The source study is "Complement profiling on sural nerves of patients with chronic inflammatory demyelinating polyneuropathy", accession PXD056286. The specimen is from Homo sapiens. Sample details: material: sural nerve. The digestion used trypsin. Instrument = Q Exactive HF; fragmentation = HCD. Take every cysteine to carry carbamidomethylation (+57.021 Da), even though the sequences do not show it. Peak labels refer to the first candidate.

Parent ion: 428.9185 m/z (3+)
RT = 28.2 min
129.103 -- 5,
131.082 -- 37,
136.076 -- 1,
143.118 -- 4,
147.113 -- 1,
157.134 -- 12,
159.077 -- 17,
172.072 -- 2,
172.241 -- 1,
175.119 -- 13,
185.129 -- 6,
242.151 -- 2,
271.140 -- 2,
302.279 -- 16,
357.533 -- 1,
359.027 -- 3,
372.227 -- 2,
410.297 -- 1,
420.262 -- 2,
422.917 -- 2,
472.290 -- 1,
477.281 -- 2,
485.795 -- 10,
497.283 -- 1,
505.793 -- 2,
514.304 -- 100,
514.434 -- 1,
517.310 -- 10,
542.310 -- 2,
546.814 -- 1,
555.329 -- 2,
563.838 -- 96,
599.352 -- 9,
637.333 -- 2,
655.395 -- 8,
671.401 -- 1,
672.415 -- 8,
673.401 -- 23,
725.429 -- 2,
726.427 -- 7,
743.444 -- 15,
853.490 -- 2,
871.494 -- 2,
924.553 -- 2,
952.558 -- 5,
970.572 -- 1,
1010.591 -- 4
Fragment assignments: y1 +R (175.119) | y5 (672.415) | y6 +A (743.444) | y6^2 (372.227) | y8 +NL (970.572) | y8^2 (485.795) | y9^2 +G (514.304) | y10^2 +V (563.838) | y11^2 +A (599.352) | b2 +SA (159.077) | b8 (726.427) | y4-NH3 (542.310) | y5-NH3 (655.395) | y6-H2O (725.429) | y7-NH3^2 (420.262) | y8-H2O (952.558) | y8-NH3^2 (477.281) | y9-NH3 (1010.591) | y9-NH3^2 (505.793) | y10-NH3^2 (555.329) | b11-H2O^2 (546.814) | a2 (131.082) | prec-H2O^3 (422.917) | internal LA-CO (157.134) | internal GN (172.072) | internal LA (185.129) | internal VGN (271.140)
Match: SAVGNLALRVER (99%)
Formula: C54H97N19O17
Matched intensity: 82%
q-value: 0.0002
Protein match: Olfactomedin-like protein 1 (OLFML1, Q6UWY5)
Observed mass: 1283.734 Da